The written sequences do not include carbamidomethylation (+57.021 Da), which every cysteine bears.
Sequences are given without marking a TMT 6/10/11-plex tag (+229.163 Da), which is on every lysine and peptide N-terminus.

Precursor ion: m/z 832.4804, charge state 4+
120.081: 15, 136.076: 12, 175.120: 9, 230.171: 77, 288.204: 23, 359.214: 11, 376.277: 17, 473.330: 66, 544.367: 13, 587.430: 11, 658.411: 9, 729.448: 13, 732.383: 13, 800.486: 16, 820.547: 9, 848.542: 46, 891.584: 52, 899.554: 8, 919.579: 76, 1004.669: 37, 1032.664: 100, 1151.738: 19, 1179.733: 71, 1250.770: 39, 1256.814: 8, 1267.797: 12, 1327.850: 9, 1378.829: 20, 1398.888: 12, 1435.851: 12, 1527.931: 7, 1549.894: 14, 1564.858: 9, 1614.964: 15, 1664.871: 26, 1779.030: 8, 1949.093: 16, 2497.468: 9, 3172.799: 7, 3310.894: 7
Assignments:
- 120.081: immonium F
- 136.076: immonium Y
- 230.171: whole tag
- 376.277: y1
- 473.330: y2
- 544.367: y3
- 587.430: b1
- 658.411: y4
- 729.448: y5
- 800.486: y6
- 820.547: a3
- 848.542: b3
- 891.584: a4
- 899.554: y7
- 919.579: b4
- 1004.669: a5
- 1032.664: b5
- 1151.738: a6
- 1179.733: b6
- 1250.770: b7
- 1256.814: y8
- 1327.850: y9
- 1378.829: b8
- 1398.888: y10
- 1435.851: b9
- 1527.931: y11
- 1549.894: b10
- 1614.964: y12
- 1949.093: y15
Candidate sequences:
1. KFNALFAQGNYSEAAKVAANAPK (confidence 0.99)
Mods: only the fixed ones
Formula: C141[13C]16H248N34[15N]4O40
Theoretical neutral mass: 3325.8958 Da
Matched intensity: 86%
Bonds covered: 21 of 22
Order not shown by the fragments: F2-N3

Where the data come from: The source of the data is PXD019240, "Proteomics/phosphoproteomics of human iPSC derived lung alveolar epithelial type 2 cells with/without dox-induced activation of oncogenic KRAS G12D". The analysed material came from Homo sapiens. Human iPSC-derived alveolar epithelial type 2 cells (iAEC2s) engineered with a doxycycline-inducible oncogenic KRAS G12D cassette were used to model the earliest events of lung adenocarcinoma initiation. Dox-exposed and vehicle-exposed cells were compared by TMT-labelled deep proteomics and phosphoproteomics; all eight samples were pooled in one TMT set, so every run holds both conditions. Sample conditions: strain: iPSC line with NKX2-1 GFP and SFTPC tdTomato reporters; material: iPSC-derived alveolar epithelial type 2 cells; genotype: doxycycline-inducible KRAS G12D in AAVS1; extract: whole proteome; tmt mix: doxycycline vs vehicle. Digest: trypsin. Run on Q Exactive HF-X. Fragment m/z values are singly charged equivalents where a charge could be assigned, and as recorded otherwise.